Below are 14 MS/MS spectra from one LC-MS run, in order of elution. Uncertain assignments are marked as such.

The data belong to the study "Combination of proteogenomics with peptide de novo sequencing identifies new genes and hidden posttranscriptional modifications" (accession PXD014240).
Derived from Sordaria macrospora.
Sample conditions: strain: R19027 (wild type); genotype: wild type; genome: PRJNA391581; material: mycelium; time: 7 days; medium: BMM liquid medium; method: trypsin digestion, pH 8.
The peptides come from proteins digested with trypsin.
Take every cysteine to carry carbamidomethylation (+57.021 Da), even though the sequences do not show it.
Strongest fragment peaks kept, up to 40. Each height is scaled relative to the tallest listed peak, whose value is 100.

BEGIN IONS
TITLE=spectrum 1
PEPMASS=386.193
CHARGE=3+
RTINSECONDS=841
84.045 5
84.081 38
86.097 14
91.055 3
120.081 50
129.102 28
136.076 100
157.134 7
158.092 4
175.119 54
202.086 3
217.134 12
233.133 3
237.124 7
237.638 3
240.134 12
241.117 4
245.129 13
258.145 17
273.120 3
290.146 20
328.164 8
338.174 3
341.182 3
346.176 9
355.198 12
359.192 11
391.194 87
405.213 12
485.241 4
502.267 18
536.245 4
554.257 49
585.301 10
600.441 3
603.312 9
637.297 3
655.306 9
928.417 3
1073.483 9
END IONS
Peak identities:
m/z 175.119: y1
m/z 290.146: y2
m/z 391.194: y3
m/z 554.257: y4
m/z 655.306: y5
m/z 258.145: b2
m/z 355.198: b3
m/z 502.267: b4
m/z 603.312: b5
m/z 158.092: y1-NH3
m/z 273.120: y2-NH3
m/z 536.245: y4-H2O
m/z 637.297: y5-H2O
m/z 240.134: b2-H2O
m/z 241.117: b2-NH3
m/z 338.174: b3-NH3
m/z 485.241: b4-NH3
m/z 585.301: b5-H2O
m/z 217.134: int. PF-CO
m/z 245.129: int. PF
m/z 328.164: int. PFT-H2O
m/z 346.176: int. PFT
m/z 84.045: Imm-E-H2O
m/z 84.081: Imm-K-NH3
m/z 120.081: Imm-F
m/z 136.076: Imm-Y
Best candidate: KEPFTYTDR
Probability correct: 0.99
Not ruled out: none found
Organism: Sordaria macrospora | Measured neutral mass: 1155.557 Da | Residues whose order the peaks leave open: K1-E2

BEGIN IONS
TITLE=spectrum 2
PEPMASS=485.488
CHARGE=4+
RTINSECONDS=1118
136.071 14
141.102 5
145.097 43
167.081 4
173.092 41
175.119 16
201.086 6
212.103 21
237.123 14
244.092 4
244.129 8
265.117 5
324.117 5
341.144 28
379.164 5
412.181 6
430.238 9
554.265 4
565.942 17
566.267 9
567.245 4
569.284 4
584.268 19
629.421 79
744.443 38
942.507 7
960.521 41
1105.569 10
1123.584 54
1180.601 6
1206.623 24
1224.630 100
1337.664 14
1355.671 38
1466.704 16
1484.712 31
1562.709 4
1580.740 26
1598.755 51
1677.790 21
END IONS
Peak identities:
m/z 175.119: y1
m/z 629.421: y5
m/z 744.443: y6
m/z 430.238: y7 2+
m/z 960.521: y8
m/z 1123.584: y9
m/z 1224.630: y10
m/z 1355.671: y11
m/z 1484.712: y12
m/z 1598.755: y13
m/z 565.942: y14 3+
m/z 173.092: b2
m/z 244.129: b3
m/z 584.268: b6
m/z 942.507: y8-H2O
m/z 1105.569: y9-H2O
m/z 1206.623: y10-H2O
m/z 1337.664: y11-H2O
m/z 1466.704: y12-H2O
m/z 1580.740: y13-H2O
m/z 1677.790: y14-H2O
m/z 567.245: b6-NH3
m/z 145.097: a2
m/z 212.103: int. PN
m/z 237.123: int. TY-CO
m/z 244.092: int. NE
m/z 265.117: int. TY
m/z 341.144: int. PNE
m/z 412.181: int. APNE
Best candidate: TAAPNEMTYTDDKGIRR
Probability correct: 0.99
Not ruled out: none found
Organism: Sordaria macrospora | Measured neutral mass: 1937.923 Da | Residues whose order the peaks leave open: T1-A2, K13-R16

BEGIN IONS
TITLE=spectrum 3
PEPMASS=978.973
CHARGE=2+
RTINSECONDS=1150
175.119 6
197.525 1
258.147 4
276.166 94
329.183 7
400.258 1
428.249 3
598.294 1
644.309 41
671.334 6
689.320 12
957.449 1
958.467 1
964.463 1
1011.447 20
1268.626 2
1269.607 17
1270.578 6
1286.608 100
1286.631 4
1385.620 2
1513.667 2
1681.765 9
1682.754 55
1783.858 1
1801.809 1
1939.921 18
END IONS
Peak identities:
m/z 175.119: y1
m/z 276.166: y2
m/z 689.320: y6
m/z 1286.608: y11
m/z 258.147: b3
m/z 329.183: b4
m/z 428.249: b5
m/z 671.334: b7
m/z 1268.626: b12
m/z 1681.765: b16
m/z 957.449: y8-NH3
m/z 1682.754: y15-NH3
m/z 400.258: a5
m/z 598.294: int. PSQRE
Best candidate: SGLAVQDPSQREPNSDTR
Probability correct: 0.90
Not ruled out: none found
Organism: Sordaria macrospora | Measured neutral mass: 1955.931 Da | Residues whose order the peaks leave open: S1-L3, Q6-D7, P8-E12, P13-D16

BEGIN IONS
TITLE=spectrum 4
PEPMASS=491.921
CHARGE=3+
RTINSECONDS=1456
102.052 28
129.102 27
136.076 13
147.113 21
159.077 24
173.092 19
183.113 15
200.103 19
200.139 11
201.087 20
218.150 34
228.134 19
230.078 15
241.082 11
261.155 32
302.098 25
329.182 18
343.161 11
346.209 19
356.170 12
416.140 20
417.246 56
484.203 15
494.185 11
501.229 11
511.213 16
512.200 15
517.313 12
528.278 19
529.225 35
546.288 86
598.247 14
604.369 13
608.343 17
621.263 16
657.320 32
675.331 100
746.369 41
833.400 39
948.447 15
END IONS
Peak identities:
m/z 517.313: y5
m/z 173.092: b2
Best candidate: ATIAQNPNM[Oxidation]GITAR
Probability correct: 0.60
Not ruled out: QATPHQVTTYAGAK selected as M+1 (confidence 0.05); another sequence or form (confidence 0.35)
Another sequence also explains some of the peaks.
Measured neutral mass: 1472.741 Da
Apparently also in the isolation window: INDEGLSAEEAQAK/3 at m/z 492.24, with y1 147.113, y2 218.150, b2 228.134, b3 343.161, y3 346.209, y4 417.246, b5 529.225, y5 546.288, y6 675.331, y7 746.369, y8 833.400

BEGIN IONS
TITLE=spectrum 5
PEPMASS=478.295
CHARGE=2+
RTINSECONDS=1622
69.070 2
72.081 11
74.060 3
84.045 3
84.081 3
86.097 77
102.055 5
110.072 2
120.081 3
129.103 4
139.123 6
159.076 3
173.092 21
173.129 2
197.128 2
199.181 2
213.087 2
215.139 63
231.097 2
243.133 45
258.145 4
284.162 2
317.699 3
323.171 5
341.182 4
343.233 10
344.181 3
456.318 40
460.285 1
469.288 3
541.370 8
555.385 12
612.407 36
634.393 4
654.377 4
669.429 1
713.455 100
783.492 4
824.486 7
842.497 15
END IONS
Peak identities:
m/z 713.455: y6
m/z 842.497: y7
m/z 243.133: b2
m/z 129.103: y1-H2O
m/z 824.486: y7-H2O
m/z 215.139: a2
m/z 343.233: a3
m/z 469.288: p-H2O 2+
m/z 213.087: int. DP
m/z 258.145: int. EK
m/z 84.045: Imm-E-H2O
m/z 84.081: Imm-K-NH3
m/z 86.097: Imm-L/I
m/z 102.055: Imm-E
Best candidate: IEKLDPLK
Probability correct: 0.70
Not ruled out: another sequence or form (confidence 0.30)
Measured neutral mass: 954.575 Da

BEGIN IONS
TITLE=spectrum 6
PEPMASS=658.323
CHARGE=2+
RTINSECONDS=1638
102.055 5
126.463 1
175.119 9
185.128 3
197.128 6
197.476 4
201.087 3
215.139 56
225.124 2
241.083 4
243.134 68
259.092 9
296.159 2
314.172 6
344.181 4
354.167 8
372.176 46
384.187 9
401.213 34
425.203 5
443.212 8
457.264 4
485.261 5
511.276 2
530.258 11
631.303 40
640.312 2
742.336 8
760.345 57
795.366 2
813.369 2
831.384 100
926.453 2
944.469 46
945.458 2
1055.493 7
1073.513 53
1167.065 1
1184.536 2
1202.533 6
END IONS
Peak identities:
m/z 175.119: y1
m/z 401.213: y3
m/z 530.258: y4
m/z 631.303: y5
m/z 760.345: y6
m/z 831.384: y7
m/z 944.469: y8
m/z 1073.513: y9
m/z 243.134: b2
m/z 372.176: b3
m/z 485.261: b4
m/z 384.187: y3-NH3
m/z 742.336: y6-H2O
m/z 813.369: y7-H2O
m/z 926.453: y8-H2O
m/z 1055.493: y9-H2O
m/z 1184.536: y10-H2O
m/z 225.124: b2-H2O
m/z 354.167: b3-H2O
m/z 215.139: a2
m/z 344.181: a3
m/z 457.264: a4
m/z 185.128: int. LA
m/z 201.087: int. AE
m/z 241.083: int. EE-H2O
m/z 259.092: int. EE
m/z 296.159: int. ELA-H2O
m/z 314.172: int. ELA
m/z 443.212: int. EELA
m/z 102.055: Imm-E
Best candidate: LEELAETEPER
Probability correct: 0.99
Not ruled out: none found
Organism: Sordaria macrospora | Measured neutral mass: 1314.631 Da | Residues whose order the peaks leave open: L1-E2, P9-E10

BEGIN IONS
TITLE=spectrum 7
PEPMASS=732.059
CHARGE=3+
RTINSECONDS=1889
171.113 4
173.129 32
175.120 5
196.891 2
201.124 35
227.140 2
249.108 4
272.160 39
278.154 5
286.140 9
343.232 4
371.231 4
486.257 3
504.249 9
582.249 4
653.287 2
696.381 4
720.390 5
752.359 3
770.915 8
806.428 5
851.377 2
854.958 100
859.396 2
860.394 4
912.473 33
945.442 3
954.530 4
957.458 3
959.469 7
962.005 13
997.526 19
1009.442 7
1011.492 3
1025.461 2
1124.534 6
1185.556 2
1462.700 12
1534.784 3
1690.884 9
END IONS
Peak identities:
m/z 175.120: y1
m/z 696.381: y6
m/z 720.390: y13 2+
m/z 770.915: y14 2+
m/z 806.428: y15 2+
m/z 854.958: y16 2+
m/z 912.473: y17 2+
m/z 962.005: y18 2+
m/z 997.526: y19 2+
m/z 201.124: b2
m/z 272.160: b3
m/z 371.231: b4
m/z 486.257: b5
m/z 173.129: a2
m/z 343.232: a4
m/z 171.113: int. AV
m/z 286.140: int. AVD
Best candidate: SLAVDPATTQTSGLRPSTHVR
Probability correct: 0.90
Not ruled out: none found
Organism: Sordaria macrospora | Measured neutral mass: 2193.155 Da | Residues whose order the peaks leave open: S1-L2, T9-R15, P16-V20

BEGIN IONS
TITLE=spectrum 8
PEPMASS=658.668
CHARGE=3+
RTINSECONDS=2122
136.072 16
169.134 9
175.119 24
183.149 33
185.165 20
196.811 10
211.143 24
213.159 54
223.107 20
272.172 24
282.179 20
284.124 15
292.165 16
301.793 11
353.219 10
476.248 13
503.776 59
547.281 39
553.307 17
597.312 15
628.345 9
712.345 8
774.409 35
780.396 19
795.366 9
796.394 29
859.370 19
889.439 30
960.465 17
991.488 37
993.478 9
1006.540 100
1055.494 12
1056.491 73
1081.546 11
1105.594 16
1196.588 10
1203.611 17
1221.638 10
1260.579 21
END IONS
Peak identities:
m/z 175.119: y1
m/z 272.172: y2
m/z 597.312: y5
m/z 712.345: y6
m/z 859.370: y7
m/z 1055.494: y9
m/z 292.165: b2
Best candidate: YKPLAAAGFPVM[Oxidation]DSTHPR
Probability correct: 0.90
Not ruled out: none found
Organism: Sordaria macrospora | Measured neutral mass: 1972.982 Da | Residues whose order the peaks leave open: Y1-K2, P3-F9, P10-V11, S14-H16
Apparently also in the isolation window: IGINHQKPM[Oxidation]SVPTASPADGGLASVDR/4 at m/z 659.34, with y4 476.248, y5 547.281, y8 774.409, y9 889.439, b11 1221.638

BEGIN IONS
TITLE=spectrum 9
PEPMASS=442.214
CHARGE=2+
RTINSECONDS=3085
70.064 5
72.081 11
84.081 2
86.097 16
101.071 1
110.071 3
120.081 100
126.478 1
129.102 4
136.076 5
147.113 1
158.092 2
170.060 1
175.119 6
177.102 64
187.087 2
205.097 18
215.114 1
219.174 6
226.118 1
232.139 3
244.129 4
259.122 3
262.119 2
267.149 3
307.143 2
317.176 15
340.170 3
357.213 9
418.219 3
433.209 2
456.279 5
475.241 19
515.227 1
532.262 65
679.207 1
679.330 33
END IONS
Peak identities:
m/z 175.119: y1
m/z 232.139: y2
m/z 418.219: y3
m/z 475.241: y4
m/z 532.262: y5
m/z 679.330: y6
m/z 340.170: y6 2+
m/z 205.097: b2
m/z 158.092: y1-NH3
m/z 215.114: y2-NH3
m/z 187.087: b2-H2O
m/z 177.102: a2
m/z 433.209: p-H2O 2+
m/z 262.119: int. FGG
m/z 120.081: Imm-F
Best candidate: GFFGGWGR
Probability correct: 0.99
Not ruled out: none found
Organism: Sordaria macrospora | Measured neutral mass: 882.413 Da | Residues whose order the peaks leave open: G1-F2

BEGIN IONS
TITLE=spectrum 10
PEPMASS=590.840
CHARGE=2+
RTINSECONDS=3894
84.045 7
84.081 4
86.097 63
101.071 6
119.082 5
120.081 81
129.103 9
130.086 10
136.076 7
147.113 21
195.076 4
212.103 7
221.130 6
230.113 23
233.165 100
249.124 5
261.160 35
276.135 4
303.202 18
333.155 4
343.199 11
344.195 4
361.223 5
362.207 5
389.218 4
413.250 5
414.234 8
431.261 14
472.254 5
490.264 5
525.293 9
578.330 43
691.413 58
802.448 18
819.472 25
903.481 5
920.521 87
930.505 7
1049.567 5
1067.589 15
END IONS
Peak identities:
m/z 147.113: y1
m/z 303.202: y3
m/z 431.261: y4
m/z 578.330: y5
m/z 691.413: y6
m/z 819.472: y7
m/z 920.521: y8
m/z 1067.589: y9
m/z 261.160: b2
m/z 362.207: b3
m/z 490.264: b4
m/z 129.103: y1-H2O
m/z 130.086: y1-NH3
m/z 413.250: y4-H2O
m/z 414.234: y4-NH3
m/z 802.448: y7-NH3
m/z 525.293: y9-H2O 2+
m/z 344.195: b3-H2O
m/z 472.254: b4-H2O
m/z 233.165: a2
m/z 212.103: int. TQ-H2O
m/z 221.130: int. FT-CO
m/z 230.113: int. TQ
m/z 249.124: int. FT
m/z 276.135: int. FQ
m/z 333.155: int. FQG
m/z 343.199: int. TQL
m/z 389.218: int. QLF
m/z 84.045: Imm-Q-NH3
m/z 84.081: Imm-K-NH3
m/z 86.097: Imm-L/I
m/z 101.071: Imm-Q
m/z 120.081: Imm-F
Best candidate: LFTQLFQGVK
Probability correct: 0.99
Not ruled out: none found
Organism: Sordaria macrospora | Measured neutral mass: 1179.665 Da | Residues whose order the peaks leave open: G8-V9

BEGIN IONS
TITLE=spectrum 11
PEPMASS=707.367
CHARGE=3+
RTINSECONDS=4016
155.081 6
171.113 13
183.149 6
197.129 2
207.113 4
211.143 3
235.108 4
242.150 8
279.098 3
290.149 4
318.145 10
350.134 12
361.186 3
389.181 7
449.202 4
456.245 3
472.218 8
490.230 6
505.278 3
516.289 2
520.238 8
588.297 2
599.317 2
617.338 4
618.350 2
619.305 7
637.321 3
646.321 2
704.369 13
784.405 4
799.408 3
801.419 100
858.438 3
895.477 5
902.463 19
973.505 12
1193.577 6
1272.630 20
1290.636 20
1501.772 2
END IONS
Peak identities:
m/z 516.289: y4
m/z 617.338: y5
m/z 704.369: y6
m/z 801.419: y7
m/z 902.463: y8
m/z 973.505: y9
m/z 1193.577: y11
m/z 1290.636: y12
m/z 171.113: b2
m/z 242.150: b3
m/z 520.238: b5
m/z 619.305: b6
m/z 599.317: y5-H2O
m/z 784.405: y7-NH3
m/z 588.297: y11-H2O 2+
m/z 1272.630: y12-H2O
m/z 637.321: y12-NH3 2+
m/z 155.081: int. PG
m/z 183.149: int. PI-CO
m/z 197.129: int. VP
m/z 207.113: int. AY-CO
m/z 211.143: int. PI
m/z 235.108: int. AY
m/z 279.098: int. YD
m/z 318.145: int. PGY
m/z 350.134: int. AYD
m/z 389.181: int. PGYA
m/z 449.202: int. VAYD
m/z 490.230: int. PGYAT
Best candidate: AVAYDVPIPGYATPSTNNLR selected as M+1
Probability correct: 0.90
Not ruled out: none found
Measured neutral mass: 2119.079 Da (M+1 peak) | Residues whose order the peaks leave open: A1-V2, Y4-D5, P7-I8, G10-Y11, N17-R20

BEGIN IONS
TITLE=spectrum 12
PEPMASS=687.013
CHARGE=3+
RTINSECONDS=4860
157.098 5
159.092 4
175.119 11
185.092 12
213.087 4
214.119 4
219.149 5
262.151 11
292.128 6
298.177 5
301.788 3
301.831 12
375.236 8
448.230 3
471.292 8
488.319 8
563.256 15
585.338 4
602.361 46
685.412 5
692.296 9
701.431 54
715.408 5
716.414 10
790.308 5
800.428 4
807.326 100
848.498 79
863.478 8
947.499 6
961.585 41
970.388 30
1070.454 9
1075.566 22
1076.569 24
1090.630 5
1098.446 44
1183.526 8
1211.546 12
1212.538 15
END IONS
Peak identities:
m/z 175.119: y1
m/z 262.151: y2
m/z 375.236: y3
m/z 488.319: y4
m/z 602.361: y5
m/z 701.431: y6
m/z 848.498: y7
m/z 961.585: y8
m/z 448.230: b3
m/z 563.256: b4
m/z 692.296: b5
m/z 807.326: b6
m/z 970.388: b7
m/z 1098.446: b8
m/z 471.292: y4-NH3
m/z 585.338: y5-NH3
m/z 1070.454: a8
m/z 214.119: int. VN
m/z 292.128: int. QY
Best candidate: RQYDEDYQLFVNLLSR
Probability correct: 0.99
Not ruled out: none found
Organism: Sordaria macrospora | Measured neutral mass: 2058.017 Da | Residues whose order the peaks leave open: R1-Y3

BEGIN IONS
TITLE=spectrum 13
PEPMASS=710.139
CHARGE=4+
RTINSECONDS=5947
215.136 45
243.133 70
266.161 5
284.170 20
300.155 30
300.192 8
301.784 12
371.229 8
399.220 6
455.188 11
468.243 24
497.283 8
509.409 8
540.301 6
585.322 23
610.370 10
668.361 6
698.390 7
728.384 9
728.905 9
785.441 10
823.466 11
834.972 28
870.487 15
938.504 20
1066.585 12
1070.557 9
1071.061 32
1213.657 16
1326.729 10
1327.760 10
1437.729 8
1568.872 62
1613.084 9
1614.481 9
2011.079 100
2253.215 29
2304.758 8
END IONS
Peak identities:
m/z 284.170: y2
m/z 497.283: y4
m/z 610.370: y5
m/z 823.466: y7
m/z 938.504: y8
m/z 1066.585: y9
m/z 1213.657: y10
m/z 1326.729: y11
m/z 1568.872: y13
m/z 2011.079: y19
m/z 1070.557: y20 2+
m/z 2253.215: y21
m/z 243.133: b2
m/z 300.155: b3
m/z 399.220: b4
m/z 585.322: b6
m/z 266.161: y2-H2O
m/z 468.243: b5-H2O
m/z 215.136: a2
m/z 371.229: a4
m/z 300.192: int. SVL
Best candidate: LEGVSVLEGGSAAVLELFKDNVLNVHK
Probability correct: 0.99
Not ruled out: none found
Organism: Sordaria macrospora | Measured neutral mass: 2836.527 Da | Residues whose order the peaks leave open: L1-E2, S5-V6, G9-V14, L15-E16, N21-V22, N24-V25, H26-K27

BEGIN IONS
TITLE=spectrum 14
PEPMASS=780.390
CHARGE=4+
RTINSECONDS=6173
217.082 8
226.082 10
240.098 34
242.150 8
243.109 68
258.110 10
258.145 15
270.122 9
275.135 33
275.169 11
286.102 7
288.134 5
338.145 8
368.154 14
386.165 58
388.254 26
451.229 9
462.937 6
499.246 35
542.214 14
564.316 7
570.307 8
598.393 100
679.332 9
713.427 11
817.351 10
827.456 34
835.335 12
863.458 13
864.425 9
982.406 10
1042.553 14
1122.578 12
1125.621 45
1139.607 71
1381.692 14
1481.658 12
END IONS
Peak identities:
m/z 275.169: y2
m/z 388.254: y3
m/z 598.393: y5
m/z 713.427: y6
m/z 827.456: y7
m/z 1042.553: y9
m/z 1139.607: y10
m/z 570.307: y10 2+
m/z 258.110: b2
m/z 386.165: b3
m/z 499.246: b4
m/z 258.145: y2-NH3
m/z 1122.578: y10-NH3
m/z 240.098: b2-H2O
m/z 368.154: b3-H2O
m/z 217.082: int. TD
m/z 242.150: int. QI
m/z 243.109: int. NQ
m/z 338.145: int. AHE
m/z 451.229: int. LAHE
Best candidate: [Acetyl]-TNQITDSEWADILAHELPSQNDPILQK
Probability correct: 0.90
Not ruled out: none found
Organism: Sordaria macrospora | Measured neutral mass: 3117.531 Da | Residues whose order the peaks leave open: T1-N2, T5-L17, S19-Q20, P23-I24, Q26-K27